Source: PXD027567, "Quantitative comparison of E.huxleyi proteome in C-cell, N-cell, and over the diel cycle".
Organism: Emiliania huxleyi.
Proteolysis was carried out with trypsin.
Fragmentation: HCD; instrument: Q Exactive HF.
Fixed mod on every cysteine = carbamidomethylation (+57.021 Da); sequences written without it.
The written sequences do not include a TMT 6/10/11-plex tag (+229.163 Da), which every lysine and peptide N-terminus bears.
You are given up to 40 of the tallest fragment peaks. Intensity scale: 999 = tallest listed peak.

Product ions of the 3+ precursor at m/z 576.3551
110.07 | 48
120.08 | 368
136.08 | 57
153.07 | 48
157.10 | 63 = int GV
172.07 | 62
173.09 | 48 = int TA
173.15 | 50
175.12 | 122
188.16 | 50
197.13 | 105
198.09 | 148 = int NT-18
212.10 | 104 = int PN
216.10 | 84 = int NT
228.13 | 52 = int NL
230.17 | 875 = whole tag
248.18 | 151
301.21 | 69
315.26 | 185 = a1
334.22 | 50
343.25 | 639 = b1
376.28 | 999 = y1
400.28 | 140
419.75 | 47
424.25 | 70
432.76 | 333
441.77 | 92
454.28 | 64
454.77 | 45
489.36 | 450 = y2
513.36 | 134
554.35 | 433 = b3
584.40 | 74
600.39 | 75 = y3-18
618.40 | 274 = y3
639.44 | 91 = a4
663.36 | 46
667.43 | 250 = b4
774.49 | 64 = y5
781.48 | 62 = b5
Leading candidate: IPNLNTAGVEIK
Confidence in the match: very high, 99%
Theoretical neutral mass: 1726.0395 Da; Precursor error: +2.3 ppm; Order taken from the database: P2-N3, T6-A7, G8-V9